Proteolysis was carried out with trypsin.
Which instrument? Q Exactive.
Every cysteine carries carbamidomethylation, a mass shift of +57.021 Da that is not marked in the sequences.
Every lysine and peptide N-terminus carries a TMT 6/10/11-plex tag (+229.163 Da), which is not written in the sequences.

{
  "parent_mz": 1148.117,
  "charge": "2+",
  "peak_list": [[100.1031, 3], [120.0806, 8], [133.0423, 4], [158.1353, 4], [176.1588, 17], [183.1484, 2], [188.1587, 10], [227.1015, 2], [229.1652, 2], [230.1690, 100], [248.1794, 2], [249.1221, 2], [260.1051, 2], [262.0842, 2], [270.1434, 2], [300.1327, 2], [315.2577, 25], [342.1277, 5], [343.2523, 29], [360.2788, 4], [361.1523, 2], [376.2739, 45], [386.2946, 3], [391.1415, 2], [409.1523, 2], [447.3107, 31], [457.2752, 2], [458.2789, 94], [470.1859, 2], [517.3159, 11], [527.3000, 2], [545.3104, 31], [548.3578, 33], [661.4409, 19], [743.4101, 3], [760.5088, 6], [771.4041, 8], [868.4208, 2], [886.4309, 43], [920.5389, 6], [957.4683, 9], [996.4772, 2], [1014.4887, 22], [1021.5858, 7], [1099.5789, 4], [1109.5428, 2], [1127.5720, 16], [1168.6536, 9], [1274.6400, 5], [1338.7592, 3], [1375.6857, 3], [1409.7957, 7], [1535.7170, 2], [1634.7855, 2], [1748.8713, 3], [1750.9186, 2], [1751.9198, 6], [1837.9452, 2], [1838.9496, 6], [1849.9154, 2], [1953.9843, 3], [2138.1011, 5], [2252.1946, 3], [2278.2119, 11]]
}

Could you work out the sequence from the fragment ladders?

The uncharged mass of the precursor at m/z 1148.117 (2+) is 2294.219 Da.

y ions: C-terminus first, starting mass water plus a proton (19.018):
y1 376.2739: +357.2561 = K(+229.16)
y2 447.3107: +71.0368 = A
y3 548.3578: +101.0471 = T
y4 661.4409: +113.0831 = L/I
y5 760.5088: +99.0679 = V
y6 920.5389: +160.0301 = C(+57.02)
y7 1021.5858: +101.0469 = T
y8 1168.6536: +147.0678 = F
y10 1338.7592: +170.1056 = possibly A + V, or G + L/I
y11 1409.7957: +71.0365 = A
y(n) 1750.9186: +341.1229 = a gap (residues unknown)
y(n) 1837.9452: +87.0266 = S
From the last y ion up to MH+: 457.28 = possibly D + L/I, or E + V, after taking off the terminal +229.16

Reading the b ions from the N-terminus, with a proton (1.007) as the start:
b1 343.2523: +342.2450 = L/I with the terminal +229.16
b2 458.2789: +115.0266 = D
b3 545.3104: +87.0315 = S
b5 771.4041: +226.0937 = possibly E + P
b6 886.4309: +115.0268 = D
b7 957.4683: +71.0374 = A
b8 1014.4887: +57.0204 = G
b9 1127.5720: +113.0833 = L/I
b10 1274.6400: +147.0680 = F
b11 1375.6857: +101.0457 = T
b12 1535.7170: +160.0313 = C(+57.02)
b13 1634.7855: +99.0685 = V

Result: LDS[226.0937]DAGLFTCVLTAK, incomplete where a mass is shown. Leu and Ile weigh the same, so both are written L.

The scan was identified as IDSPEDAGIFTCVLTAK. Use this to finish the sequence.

- PE: calculated 226.095, observed 226.0937
Calculated mass 2294.223 Da; observed 2294.219 Da.

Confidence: almost certain
Peaks accounted for: [(376.27, "y1"), (447.31, "y2"), (548.36, "y3"), (661.44, "y4"), (760.51, "y5"), (920.54, "y6"), (1021.59, "y7"), (1168.65, "y8"), (1338.76, "y10"), (1409.80, "y11"), (1750.92, "y14"), (1837.95, "y15"), (343.25, "b1"), (458.28, "b2"), (545.31, "b3"), (771.40, "b5"), (886.43, "b6"), (957.47, "b7"), (1014.49, "b8"), (1127.57, "b9"), (1274.64, "b10"), (1375.69, "b11"), (1535.72, "b12"), (1634.79, "b13"), (527.30, "b3-H2O"), (868.42, "b6-H2O"), (996.48, "b8-H2O"), (315.26, "a1"), (517.32, "a3"), (743.41, "a5"), (1099.58, "a9"), (227.10, "internal PE"), (249.12, "internal FT"), (260.11, "internal CV"), (262.08, "internal TC"), (342.13, "internal PED"), (361.15, "internal TCV"), (391.14, "internal FTC-H2O"), (409.15, "internal FTC"), (470.19, "internal PEDAG"), (120.08, "immonium F"), (133.04, "immonium C(cam)"), (230.17, "cleaved tag")]